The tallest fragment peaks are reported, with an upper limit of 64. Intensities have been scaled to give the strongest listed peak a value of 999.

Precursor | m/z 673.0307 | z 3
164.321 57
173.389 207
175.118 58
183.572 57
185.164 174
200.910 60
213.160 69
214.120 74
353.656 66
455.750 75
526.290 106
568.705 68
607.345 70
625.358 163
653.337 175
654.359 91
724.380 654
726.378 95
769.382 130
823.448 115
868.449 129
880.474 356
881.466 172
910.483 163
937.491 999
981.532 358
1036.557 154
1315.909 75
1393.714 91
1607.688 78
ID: VIDPTVIDGAVGGVAW[Dioxidation]LFR 0.85; else other 0.15
Chemical formula: C93H145N23O27
Mass error: +1.1 ppm
Bonds covered: 11 of 18
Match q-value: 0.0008
Observed mass: 2016.070 Da
Fragment matches:
937.491 y8
724.380 y5
981.532 b10
880.474 y7
653.337 y4
185.164 a2
625.358 b6
910.483 b9
1036.557 y9
823.448 y6
526.290 b5
214.120 internal VGG
607.345 b6-H2O
213.160 b2
175.118 y1

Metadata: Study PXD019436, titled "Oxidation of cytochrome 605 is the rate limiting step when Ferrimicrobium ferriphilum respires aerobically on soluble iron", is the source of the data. Origin (species): Ferrimicrobium acidiphilum DSM 19497. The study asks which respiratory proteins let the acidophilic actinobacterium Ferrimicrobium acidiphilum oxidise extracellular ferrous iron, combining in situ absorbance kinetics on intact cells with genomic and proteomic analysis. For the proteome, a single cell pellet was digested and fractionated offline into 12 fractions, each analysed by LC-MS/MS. Experimental condition: run type: fraction series; strain: DSM 19497; material: cells; fraction: basic reverse phase fraction 07. Digestion protease: trypsin. Acquisition details: instrument Orbitrap Fusion, fragmentation HCD.